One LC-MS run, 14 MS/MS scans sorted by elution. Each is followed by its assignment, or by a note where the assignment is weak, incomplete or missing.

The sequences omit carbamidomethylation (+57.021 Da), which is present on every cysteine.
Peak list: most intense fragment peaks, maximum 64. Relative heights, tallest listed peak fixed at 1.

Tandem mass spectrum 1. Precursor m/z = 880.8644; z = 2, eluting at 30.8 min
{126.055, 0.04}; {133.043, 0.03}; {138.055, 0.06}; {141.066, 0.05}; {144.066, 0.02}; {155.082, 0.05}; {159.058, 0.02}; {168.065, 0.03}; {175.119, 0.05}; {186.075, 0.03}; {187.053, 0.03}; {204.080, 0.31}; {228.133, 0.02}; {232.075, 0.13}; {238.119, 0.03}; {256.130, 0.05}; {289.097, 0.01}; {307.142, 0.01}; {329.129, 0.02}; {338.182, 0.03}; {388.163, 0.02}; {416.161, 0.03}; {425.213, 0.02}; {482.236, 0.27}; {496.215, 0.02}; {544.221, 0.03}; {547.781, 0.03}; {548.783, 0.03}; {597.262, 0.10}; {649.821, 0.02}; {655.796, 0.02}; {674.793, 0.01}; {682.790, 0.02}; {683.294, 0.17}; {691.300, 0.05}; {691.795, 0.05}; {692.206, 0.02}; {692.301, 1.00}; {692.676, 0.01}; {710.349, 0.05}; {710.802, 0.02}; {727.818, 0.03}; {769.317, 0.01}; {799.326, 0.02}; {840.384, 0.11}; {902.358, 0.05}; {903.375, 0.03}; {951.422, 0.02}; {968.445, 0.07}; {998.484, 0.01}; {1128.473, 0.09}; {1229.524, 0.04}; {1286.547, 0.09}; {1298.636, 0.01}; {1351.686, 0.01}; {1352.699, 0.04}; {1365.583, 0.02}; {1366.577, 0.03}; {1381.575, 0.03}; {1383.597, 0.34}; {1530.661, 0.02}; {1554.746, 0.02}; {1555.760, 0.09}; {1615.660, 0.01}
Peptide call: no confident match

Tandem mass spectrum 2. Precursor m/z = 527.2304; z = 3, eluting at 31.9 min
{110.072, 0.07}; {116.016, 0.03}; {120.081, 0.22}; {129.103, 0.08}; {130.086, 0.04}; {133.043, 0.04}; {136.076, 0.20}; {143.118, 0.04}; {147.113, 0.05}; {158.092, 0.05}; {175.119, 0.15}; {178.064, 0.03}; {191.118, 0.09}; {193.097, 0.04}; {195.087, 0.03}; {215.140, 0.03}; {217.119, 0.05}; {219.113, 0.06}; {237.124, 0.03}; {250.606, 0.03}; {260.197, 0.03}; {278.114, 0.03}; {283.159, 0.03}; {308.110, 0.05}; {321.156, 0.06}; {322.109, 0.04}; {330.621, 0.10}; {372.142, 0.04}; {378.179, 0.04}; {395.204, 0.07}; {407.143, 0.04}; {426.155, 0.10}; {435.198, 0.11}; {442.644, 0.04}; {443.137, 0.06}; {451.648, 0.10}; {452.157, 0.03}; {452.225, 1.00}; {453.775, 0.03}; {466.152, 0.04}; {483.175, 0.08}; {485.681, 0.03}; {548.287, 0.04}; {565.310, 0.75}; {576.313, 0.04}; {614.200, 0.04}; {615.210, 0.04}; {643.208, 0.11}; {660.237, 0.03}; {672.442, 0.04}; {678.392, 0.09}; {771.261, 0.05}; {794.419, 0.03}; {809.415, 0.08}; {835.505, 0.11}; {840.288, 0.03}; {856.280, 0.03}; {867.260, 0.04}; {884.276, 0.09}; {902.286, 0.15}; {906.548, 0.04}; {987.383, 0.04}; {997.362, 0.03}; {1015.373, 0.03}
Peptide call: no peptide assigned

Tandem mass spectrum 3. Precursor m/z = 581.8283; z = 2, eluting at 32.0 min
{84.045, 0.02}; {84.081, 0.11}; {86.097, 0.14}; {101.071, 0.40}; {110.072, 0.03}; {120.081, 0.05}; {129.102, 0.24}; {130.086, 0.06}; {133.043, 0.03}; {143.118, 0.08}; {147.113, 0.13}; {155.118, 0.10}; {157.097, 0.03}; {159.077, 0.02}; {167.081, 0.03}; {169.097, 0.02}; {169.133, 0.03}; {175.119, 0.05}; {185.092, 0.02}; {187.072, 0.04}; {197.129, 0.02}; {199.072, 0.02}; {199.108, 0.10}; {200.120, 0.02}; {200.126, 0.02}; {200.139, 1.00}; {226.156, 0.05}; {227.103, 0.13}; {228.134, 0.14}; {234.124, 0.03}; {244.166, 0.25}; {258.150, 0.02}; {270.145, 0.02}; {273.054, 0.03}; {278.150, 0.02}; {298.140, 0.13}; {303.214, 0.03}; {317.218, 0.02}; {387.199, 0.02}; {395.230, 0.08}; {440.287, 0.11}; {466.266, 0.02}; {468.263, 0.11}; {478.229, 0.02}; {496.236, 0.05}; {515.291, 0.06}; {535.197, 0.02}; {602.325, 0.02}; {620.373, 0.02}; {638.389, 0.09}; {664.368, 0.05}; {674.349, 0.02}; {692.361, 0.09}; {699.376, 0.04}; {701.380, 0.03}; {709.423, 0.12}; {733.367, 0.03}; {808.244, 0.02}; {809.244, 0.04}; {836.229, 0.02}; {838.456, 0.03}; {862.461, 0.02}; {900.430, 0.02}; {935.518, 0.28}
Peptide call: unknown

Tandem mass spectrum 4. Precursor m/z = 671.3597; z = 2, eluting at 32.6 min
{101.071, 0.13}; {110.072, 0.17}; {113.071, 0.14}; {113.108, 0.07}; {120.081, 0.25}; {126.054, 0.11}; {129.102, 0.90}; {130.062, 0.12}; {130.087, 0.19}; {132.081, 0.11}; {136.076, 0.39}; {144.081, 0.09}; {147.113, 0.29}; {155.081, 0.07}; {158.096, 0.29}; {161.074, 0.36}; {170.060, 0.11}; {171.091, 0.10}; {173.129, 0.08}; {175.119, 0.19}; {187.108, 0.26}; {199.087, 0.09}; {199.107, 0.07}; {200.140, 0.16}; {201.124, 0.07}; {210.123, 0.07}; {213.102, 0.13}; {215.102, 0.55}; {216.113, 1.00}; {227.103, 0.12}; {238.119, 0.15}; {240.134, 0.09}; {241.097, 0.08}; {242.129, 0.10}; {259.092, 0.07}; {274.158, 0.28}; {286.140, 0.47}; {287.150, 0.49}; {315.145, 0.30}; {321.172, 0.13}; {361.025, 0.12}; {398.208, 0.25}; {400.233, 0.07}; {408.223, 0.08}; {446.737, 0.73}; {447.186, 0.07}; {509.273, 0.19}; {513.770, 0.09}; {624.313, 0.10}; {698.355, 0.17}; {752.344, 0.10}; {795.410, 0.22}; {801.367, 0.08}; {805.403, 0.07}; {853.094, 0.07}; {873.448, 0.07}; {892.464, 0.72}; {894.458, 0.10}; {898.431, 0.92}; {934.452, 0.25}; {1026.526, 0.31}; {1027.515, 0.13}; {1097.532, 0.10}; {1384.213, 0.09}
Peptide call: no peptide assigned

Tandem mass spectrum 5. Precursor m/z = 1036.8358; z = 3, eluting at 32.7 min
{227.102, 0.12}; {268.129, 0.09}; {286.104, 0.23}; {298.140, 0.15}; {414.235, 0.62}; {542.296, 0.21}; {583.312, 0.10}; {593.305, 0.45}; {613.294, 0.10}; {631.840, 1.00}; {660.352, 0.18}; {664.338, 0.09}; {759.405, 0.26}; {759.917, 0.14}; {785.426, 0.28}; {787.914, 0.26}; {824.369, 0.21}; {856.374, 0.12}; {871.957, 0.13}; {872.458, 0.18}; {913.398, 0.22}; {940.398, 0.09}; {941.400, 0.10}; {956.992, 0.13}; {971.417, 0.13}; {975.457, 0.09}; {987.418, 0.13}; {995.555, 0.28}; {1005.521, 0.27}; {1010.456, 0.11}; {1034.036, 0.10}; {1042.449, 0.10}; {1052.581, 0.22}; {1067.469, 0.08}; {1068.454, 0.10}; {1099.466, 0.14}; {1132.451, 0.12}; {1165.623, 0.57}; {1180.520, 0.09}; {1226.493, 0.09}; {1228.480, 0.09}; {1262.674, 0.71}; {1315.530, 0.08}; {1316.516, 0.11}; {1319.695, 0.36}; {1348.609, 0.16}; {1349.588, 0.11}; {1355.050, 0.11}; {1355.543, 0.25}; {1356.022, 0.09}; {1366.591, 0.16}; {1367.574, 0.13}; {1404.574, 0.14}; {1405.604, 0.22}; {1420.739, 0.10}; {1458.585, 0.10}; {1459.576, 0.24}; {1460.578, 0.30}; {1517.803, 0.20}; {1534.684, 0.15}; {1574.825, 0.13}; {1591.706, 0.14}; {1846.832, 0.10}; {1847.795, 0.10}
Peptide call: unidentified

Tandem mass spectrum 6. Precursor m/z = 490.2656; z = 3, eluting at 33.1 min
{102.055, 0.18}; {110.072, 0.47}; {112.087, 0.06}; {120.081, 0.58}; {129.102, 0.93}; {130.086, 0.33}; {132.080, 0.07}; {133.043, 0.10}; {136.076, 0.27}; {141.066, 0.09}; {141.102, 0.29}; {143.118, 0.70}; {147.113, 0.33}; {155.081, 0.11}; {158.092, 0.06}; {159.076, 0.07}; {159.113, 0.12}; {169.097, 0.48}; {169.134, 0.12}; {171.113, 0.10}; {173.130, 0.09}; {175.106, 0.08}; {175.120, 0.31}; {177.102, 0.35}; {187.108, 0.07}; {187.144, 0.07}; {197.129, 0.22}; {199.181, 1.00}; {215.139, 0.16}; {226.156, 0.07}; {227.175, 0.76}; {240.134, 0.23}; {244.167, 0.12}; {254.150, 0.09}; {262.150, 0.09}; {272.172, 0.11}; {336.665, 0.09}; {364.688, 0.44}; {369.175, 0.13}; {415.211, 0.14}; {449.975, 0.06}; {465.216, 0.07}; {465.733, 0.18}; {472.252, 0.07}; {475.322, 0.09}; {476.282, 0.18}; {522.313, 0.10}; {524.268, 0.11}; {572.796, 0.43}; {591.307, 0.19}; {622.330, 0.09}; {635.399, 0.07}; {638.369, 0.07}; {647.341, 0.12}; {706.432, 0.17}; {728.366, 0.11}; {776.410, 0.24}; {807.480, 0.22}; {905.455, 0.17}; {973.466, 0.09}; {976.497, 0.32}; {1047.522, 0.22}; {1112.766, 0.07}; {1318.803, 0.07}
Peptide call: no peptide assigned

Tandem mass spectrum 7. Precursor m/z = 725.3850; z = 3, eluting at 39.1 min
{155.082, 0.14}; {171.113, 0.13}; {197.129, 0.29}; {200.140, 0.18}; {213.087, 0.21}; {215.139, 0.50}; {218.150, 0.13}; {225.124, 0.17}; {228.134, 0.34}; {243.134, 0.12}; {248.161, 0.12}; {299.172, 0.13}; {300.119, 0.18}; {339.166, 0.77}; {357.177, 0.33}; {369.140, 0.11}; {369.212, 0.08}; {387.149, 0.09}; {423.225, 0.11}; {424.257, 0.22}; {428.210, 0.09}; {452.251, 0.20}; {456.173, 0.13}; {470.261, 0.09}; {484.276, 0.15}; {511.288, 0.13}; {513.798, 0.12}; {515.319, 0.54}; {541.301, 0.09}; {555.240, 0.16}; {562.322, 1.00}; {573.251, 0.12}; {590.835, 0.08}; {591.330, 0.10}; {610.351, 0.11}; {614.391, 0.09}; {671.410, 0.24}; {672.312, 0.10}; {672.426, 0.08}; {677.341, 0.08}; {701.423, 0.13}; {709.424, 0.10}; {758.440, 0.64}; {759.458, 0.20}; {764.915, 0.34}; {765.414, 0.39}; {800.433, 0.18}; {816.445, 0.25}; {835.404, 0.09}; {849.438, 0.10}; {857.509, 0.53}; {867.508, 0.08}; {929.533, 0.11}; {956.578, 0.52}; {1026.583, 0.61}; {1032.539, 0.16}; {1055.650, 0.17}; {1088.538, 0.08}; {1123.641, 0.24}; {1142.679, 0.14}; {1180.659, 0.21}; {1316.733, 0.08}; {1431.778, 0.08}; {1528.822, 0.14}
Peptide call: none found
A peptide near this m/z would explain some peaks: IGVGPPLDSVPTVAK [z=2] - b2+ 171.113, y2+ 218.150, b5+ 424.257, y5+ 515.319, y6+ 614.391, y7+ 701.423, y8+ 816.445, y9+ 929.533, y10+ 1026.583, y11+ 1123.641, y12+ 1180.659

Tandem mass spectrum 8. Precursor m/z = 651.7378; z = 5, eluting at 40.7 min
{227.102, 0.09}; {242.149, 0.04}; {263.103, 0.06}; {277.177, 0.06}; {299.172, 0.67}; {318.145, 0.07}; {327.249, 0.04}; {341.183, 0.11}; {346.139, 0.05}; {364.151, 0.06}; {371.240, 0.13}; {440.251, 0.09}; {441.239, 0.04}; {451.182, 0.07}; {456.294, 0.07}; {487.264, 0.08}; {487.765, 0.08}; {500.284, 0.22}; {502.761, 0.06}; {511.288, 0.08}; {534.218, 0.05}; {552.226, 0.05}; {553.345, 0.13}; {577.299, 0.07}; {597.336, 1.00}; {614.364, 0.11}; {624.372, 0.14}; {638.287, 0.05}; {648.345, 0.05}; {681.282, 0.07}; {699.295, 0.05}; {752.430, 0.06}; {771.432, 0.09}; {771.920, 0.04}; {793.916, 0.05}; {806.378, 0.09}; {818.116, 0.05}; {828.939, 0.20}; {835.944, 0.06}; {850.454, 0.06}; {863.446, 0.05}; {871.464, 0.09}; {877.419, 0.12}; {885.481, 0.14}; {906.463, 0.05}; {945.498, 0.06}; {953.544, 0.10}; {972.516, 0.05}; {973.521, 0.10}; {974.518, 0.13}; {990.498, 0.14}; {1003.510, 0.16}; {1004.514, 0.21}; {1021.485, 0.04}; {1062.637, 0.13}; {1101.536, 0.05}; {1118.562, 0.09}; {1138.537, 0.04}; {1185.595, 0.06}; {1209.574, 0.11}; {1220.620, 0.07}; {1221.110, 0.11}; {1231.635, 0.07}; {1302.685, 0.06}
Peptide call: no confident match

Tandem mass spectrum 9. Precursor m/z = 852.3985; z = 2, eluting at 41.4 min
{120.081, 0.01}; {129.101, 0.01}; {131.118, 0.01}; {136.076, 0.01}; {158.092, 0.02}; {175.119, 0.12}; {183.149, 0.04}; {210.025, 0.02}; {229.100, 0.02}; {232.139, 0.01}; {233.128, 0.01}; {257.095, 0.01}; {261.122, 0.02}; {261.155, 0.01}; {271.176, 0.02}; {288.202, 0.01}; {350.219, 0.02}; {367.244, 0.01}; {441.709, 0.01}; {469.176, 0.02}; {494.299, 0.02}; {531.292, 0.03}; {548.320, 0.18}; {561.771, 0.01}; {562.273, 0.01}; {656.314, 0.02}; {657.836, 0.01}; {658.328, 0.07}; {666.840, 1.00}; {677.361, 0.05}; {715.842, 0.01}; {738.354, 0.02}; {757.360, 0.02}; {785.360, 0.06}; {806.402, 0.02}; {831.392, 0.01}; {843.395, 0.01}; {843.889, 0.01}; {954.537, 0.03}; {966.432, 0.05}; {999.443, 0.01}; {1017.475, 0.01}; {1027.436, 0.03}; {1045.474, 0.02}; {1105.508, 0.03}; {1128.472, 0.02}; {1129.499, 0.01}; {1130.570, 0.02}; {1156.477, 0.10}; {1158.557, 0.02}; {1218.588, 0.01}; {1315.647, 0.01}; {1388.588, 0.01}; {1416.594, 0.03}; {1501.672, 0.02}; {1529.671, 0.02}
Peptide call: no peptide assigned

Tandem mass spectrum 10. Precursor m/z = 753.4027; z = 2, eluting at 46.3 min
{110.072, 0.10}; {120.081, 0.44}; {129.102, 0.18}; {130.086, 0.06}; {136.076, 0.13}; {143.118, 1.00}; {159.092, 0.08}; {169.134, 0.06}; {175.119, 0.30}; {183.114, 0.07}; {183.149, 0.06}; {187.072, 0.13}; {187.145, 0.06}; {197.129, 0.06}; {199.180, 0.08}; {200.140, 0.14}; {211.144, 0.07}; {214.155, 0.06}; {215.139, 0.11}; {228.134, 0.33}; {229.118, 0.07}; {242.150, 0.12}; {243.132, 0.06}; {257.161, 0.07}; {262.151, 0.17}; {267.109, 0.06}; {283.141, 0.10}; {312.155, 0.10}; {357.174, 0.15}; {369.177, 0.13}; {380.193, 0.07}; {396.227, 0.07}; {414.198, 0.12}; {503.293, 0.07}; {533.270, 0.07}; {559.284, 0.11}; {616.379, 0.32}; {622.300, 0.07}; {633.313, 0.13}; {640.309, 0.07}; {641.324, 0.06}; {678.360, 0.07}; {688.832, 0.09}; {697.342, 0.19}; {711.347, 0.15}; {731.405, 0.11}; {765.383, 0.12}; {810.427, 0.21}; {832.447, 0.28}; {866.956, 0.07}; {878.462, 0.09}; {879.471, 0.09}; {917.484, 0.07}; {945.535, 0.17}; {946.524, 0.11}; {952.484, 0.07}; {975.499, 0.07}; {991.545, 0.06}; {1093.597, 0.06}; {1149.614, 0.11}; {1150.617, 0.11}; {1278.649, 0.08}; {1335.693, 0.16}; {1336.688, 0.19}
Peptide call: unknown

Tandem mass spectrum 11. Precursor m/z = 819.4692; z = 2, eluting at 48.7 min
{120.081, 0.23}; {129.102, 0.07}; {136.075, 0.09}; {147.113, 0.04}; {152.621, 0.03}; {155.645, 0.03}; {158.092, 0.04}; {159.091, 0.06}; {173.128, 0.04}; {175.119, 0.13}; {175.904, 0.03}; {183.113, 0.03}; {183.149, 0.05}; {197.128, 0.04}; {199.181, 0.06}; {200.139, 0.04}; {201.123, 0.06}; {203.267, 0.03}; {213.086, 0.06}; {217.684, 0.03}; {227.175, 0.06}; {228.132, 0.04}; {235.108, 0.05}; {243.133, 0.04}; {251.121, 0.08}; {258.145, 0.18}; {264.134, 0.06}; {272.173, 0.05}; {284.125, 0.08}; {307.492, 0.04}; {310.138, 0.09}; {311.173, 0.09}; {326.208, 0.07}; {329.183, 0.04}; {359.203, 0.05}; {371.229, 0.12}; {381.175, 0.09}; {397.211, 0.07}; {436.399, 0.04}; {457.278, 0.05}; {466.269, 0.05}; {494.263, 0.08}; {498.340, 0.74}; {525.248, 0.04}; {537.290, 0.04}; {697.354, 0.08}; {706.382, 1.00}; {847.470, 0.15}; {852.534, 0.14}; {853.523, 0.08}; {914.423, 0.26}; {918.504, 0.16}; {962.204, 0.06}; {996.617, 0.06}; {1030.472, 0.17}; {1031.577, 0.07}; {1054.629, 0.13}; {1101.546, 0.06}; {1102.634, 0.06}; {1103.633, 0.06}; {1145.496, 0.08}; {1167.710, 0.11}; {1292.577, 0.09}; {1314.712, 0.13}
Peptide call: LLPPDALASFDPLLR (very high, 98%)
Peak annotations:
| m/z | ion |
|---|---|
| 706.382 | y13++ |
| 498.340 | y4+ |
| 120.081 | imm(F) |
| 918.504 | y8+ |
| 847.470 | y7+ |
| 175.119 | y1+ |
| 1314.712 | y12+ |
| 381.175 | internal-PPDA |
| 310.138 | internal-PPD |
| 494.263 | internal-PPDAL |
| 284.125 | internal-PDA |
| 397.211 | internal-PDAL |
| 213.086 | internal-PD |
| 227.175 | b2+ |
| 199.181 | a2+ |
| 1103.633 | y10+ isotope |
| 1102.634 | y10+ |
| 235.108 | internal-SF |
| 158.092 | y1-NH3+ |

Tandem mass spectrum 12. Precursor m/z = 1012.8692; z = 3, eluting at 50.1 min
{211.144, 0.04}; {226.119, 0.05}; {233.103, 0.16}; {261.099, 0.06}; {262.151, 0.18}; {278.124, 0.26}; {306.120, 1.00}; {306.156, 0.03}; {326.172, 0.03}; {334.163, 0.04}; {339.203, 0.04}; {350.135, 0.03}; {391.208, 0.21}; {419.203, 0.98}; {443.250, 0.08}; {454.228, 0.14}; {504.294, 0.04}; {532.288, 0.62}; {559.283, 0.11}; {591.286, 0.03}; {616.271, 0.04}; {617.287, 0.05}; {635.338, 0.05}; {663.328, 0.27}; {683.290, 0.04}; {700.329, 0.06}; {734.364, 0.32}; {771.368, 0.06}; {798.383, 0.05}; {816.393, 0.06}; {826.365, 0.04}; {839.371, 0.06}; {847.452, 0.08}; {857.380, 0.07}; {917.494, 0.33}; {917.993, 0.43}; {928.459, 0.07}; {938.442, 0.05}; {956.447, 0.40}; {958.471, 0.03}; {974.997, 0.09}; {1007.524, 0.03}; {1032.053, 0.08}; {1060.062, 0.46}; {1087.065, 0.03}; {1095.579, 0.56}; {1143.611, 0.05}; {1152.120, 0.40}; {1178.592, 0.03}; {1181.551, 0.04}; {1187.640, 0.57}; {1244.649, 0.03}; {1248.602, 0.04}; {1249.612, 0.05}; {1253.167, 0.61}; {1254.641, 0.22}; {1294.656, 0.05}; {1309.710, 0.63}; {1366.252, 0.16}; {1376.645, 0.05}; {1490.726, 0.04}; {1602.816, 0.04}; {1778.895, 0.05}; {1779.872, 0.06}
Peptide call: unidentified

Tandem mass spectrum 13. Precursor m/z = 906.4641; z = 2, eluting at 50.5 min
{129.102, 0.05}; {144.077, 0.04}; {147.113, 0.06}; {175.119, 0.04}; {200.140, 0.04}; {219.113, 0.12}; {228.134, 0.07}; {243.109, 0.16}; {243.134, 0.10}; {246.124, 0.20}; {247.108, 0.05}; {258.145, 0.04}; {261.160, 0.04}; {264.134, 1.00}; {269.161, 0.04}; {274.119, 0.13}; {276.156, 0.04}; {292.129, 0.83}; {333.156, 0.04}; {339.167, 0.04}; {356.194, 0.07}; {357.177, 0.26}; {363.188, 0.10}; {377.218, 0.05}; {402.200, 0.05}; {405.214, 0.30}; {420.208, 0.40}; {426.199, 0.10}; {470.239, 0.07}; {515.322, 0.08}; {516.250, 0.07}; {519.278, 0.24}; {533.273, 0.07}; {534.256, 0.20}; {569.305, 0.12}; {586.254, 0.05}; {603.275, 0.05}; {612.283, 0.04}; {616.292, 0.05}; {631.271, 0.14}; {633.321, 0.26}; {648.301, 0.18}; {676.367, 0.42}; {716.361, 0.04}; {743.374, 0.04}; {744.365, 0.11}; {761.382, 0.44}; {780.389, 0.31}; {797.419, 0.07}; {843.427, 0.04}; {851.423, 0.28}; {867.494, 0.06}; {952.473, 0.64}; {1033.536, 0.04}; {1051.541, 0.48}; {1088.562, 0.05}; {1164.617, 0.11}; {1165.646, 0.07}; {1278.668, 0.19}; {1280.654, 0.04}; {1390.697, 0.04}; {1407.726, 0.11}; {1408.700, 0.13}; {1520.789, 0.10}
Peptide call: no reliable match

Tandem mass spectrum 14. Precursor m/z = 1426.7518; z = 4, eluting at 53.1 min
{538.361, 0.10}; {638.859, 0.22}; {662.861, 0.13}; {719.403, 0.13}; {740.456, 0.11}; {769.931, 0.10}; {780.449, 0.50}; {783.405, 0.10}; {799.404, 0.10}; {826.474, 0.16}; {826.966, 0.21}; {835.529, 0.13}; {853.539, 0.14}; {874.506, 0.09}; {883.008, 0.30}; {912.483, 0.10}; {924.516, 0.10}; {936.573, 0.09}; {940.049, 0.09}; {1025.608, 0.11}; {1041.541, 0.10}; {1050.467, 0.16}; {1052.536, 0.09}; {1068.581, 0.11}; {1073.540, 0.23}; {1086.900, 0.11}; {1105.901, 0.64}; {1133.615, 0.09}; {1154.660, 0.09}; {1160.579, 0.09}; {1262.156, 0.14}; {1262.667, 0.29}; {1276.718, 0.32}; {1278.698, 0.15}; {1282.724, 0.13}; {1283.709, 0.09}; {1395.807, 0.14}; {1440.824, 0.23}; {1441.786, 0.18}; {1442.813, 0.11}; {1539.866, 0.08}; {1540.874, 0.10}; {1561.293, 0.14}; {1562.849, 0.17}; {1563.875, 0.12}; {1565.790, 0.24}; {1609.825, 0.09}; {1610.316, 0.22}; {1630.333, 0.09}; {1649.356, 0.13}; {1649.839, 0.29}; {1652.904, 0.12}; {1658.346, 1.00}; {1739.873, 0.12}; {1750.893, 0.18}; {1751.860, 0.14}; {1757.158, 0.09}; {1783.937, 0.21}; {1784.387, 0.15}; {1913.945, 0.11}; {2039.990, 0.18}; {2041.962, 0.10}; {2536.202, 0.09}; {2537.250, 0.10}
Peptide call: unidentified

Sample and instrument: Species of origin: Sus scrofa domesticus. Conditions of this sample: material: decellularized heart extracellular matrix hydrogel. Proteolysis was carried out with trypsin. Instrument used: Q Exactive HF. Fragmentation used: HCD.